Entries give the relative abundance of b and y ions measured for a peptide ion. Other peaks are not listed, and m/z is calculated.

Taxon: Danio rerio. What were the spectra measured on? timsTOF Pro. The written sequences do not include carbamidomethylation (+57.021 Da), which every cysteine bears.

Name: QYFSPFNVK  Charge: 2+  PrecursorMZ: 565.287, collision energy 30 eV
(507.293; 3333) = y4
(604.345; 6499) = y5
(691.377; 1500) = y6
(838.446; 10000) = y7
(1001.509; 1500) = y8

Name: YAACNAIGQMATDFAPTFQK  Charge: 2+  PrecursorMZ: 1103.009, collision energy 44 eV
(235.108; 3210) = b2
(275.171; 1790) = y2
(306.145; 474) = b3
(422.240; 2053) = y3
(466.175; 3315) = b4
(523.287; 2106) = y4
(580.218; 3052) = b5
(620.340; 10000) = y5
(651.255; 3843) = b6
(691.377; 5684) = y6
(764.340; 6577) = b7
(821.361; 1632) = b8
(838.446; 3525) = y7
(949.420; 3105) = b9
(953.473; 1947) = y8
(1054.520; 2263) = y9
(1080.460; 1000) = b10
(1125.557; 1316) = y10
(1151.497; 4421) = b11
(1252.545; 789) = b12
(1256.598; 1053) = y11
(1384.657; 2683) = y12
(1441.678; 1473) = y13
(1514.640; 1263) = b14
(1554.762; 2578) = y14
(1585.677; 1578) = b15
(1625.799; 579) = y15

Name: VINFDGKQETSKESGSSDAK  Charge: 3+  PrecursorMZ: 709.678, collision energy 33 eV
(213.160; 2786) = b2
(218.150; 4128) = y2
(327.203; 4626) = b3
(333.177; 2438) = y3
(420.209; 1841) = y4
(451.740; 2339) = b8²⁺
(454.720; 3333) = y9²⁺
(474.271; 3481) = b4
(498.236; 1940) = y10²⁺
(507.241; 448) = y5
(548.759; 2339) = y11²⁺
(564.262; 547) = y6
(589.298; 995) = b5
(613.281; 2488) = y12²⁺
(646.320; 1990) = b6
(651.294; 1343) = y7
(674.349; 1045) = b12²⁺
(677.310; 3384) = y13²⁺
(738.870; 2438) = b13²⁺
(741.358; 2588) = y14²⁺
(769.868; 3135) = y15²⁺
(774.414; 1393) = b7
(780.337; 1045) = y8
(827.382; 4727) = y16²⁺
(900.916; 4827) = y17²⁺
(902.473; 1194) = b8
(908.432; 3083) = y9
(955.442; 2339) = b18²⁺
(957.937; 10000) = y18²⁺
(990.961; 2388) = b19²⁺
(995.464; 1891) = y10
(1014.479; 2637) = y19²⁺
(1096.512; 2786) = y11

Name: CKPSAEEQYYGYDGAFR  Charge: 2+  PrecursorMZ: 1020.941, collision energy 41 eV
(289.133; 10000) = b2
(322.187; 3547) = y2
(393.224; 3708) = y3
(450.246; 7256) = y4
(473.218; 4517) = b4
(544.255; 5967) = b5
(565.273; 1451) = y5
(673.297; 3547) = b6
(728.336; 1774) = y6
(785.358; 3872) = y7
(802.340; 5967) = b7
(930.399; 1613) = b8
(948.421; 9839) = y8
(1093.462; 8228) = b9
(1111.484; 1613) = y9

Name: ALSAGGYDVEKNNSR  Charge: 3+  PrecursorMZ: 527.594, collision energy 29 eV
(272.160; 2808) = b3
(343.198; 2118) = b4
(374.191; 2316) = y6²⁺
(376.194; 1133) = y3
(423.725; 5269) = y7²⁺
(481.239; 4729) = y8²⁺
(490.237; 4827) = y4
(562.770; 1035) = y9²⁺
(591.281; 4927) = y10²⁺
(618.332; 5269) = y5
(619.792; 8179) = y11²⁺
(620.304; 4878) = b7
(655.310; 3547) = y12²⁺
(698.826; 6650) = y13²⁺
(703.831; 4631) = b14²⁺
(735.331; 1970) = b8
(747.374; 10000) = y6
(755.368; 2661) = y14²⁺
(846.443; 3301) = y7
(961.470; 2856) = y8
(1124.533; 443) = y9
(1181.555; 1921) = y10
(1238.576; 591) = y11

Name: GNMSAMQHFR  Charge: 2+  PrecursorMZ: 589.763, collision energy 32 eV
(303.112; 909) = b3
(322.187; 10000) = y2
(390.144; 4949) = b4
(459.246; 4546) = y3
(587.305; 2222) = y4
(592.222; 2627) = b6
(718.345; 4343) = y5
(789.382; 5454) = y6
(876.414; 7778) = y7
(1004.408; 1010) = b9
(1007.455; 1010) = y8

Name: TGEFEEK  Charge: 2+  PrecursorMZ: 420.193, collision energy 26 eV
(276.155; 10000) = y2
(288.119; 1322) = b3
(405.198; 7109) = y3
(435.187; 4050) = b4
(552.266; 4050) = y4
(564.230; 4712) = b5
(681.309; 909) = y5
(738.330; 2479) = y6

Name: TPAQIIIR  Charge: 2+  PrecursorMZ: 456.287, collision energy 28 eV
(199.108; 263) = b2
(270.145; 760) = b3
(288.203; 1111) = y2
(398.203; 292) = b4
(401.287; 3333) = y3
(511.287; 731) = b5
(514.371; 8716) = y4
(624.372; 1316) = b6
(642.430; 10000) = y5
(713.467; 8159) = y6
(810.520; 1287) = y7

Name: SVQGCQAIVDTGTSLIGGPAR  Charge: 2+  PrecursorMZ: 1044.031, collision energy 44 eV
(315.166; 1932) = b3
(343.209; 1136) = y3
(372.188; 2046) = b4
(400.230; 3694) = y4
(457.252; 10000) = y5
(532.218; 2615) = b5
(570.336; 4829) = y6
(660.277; 511) = b6
(683.420; 2954) = y7
(731.314; 6592) = b7
(770.452; 1875) = y8
(844.398; 1477) = b8
(871.500; 2329) = y9
(928.521; 2159) = y10
(943.467; 1704) = b9
(1029.569; 1307) = y11
(1058.494; 511) = b10
(1144.596; 1080) = y12
(1159.541; 1364) = b11
(1216.563; 1080) = b12
(1243.664; 3806) = y13
(1356.748; 1250) = y14

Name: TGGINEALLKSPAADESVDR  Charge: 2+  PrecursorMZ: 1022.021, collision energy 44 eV
(216.098; 2825) = b3
(290.146; 6235) = y2
(329.182; 4470) = b4
(389.214; 4470) = y3
(476.246; 1059) = y4
(572.267; 2825) = b6
(605.289; 7295) = y5
(643.305; 8472) = b7
(720.316; 2471) = y6
(756.389; 7529) = b8
(791.353; 4824) = y7
(862.390; 5176) = y8
(869.473; 7061) = b9
(959.443; 6118) = y9
(997.568; 3176) = b10
(1046.475; 9766) = y10
(1084.600; 4353) = b11
(1174.570; 10000) = y11
(1181.652; 1294) = b12
(1287.654; 3059) = y12
(1400.738; 2235) = y13

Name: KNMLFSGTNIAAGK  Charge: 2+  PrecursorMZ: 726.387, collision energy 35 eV
(204.134; 5386) = y2
(243.145; 1154) = b2
(275.171; 6924) = y3
(346.208; 10000) = y4
(374.186; 1410) = b3
(459.293; 1410) = y5
(487.270; 3333) = b4
(573.336; 7690) = y6
(634.338; 2949) = b5
(674.383; 2051) = y7
(721.370; 5513) = b6
(731.405; 3975) = y8
(778.392; 3333) = b7
(818.437; 6411) = y9
(879.439; 3845) = b8
(965.505; 6025) = y10
(993.482; 3206) = b9
(1078.589; 5000) = y11
(1106.566; 1154) = b10
(1209.630; 2820) = y12
(1248.641; 2693) = b12
(1305.662; 3333) = b13

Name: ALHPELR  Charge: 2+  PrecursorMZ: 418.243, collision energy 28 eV
(288.203; 10000) = y2
(322.187; 5659) = b3
(417.246; 1105) = y3
(514.298; 4744) = y4
(548.283; 674) = b5
(651.357; 2507) = y5
(764.441; 1024) = y6

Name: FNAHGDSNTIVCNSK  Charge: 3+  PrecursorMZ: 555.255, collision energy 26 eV
(234.145; 710) = y2
(262.119; 908) = b2
(304.147; 726) = y5²⁺
(348.188; 1172) = y3
(422.173; 990) = b8²⁺
(470.215; 858) = b4
(472.696; 693) = b9²⁺
(508.218; 4355) = y4
(527.236; 462) = b5
(529.239; 957) = b10²⁺
(607.287; 10000) = y5
(642.263; 1453) = b6
(658.788; 313) = b12²⁺
(701.823; 908) = y13²⁺
(715.810; 149) = b13²⁺
(720.371; 1683) = y6
(729.295; 2030) = b7
(758.844; 726) = y14²⁺
(759.326; 957) = b14²⁺
(821.419; 149) = y7
(843.338; 1072) = b8
(944.386; 149) = b9
(1057.470; 215) = b10

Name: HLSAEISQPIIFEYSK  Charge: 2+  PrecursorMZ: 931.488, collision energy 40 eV
(234.145; 1348) = y2
(251.150; 8086) = b2
(338.182; 7021) = b3
(397.208; 3760) = y3
(409.219; 3262) = b4
(526.251; 5176) = y4
(538.262; 10000) = b5
(651.346; 4893) = b6
(673.319; 7661) = y5
(738.378; 1489) = b7
(786.403; 3689) = y6
(866.437; 4043) = b8
(899.487; 2837) = y7
(996.540; 3901) = y8
(1076.573; 1702) = b10
(1124.599; 2908) = y9
(1189.658; 6240) = b11
(1211.631; 1560) = y10
(1324.715; 638) = y11
(1453.757; 4185) = y12
(1465.769; 638) = b13
(1524.794; 780) = y13
(1611.826; 2057) = y14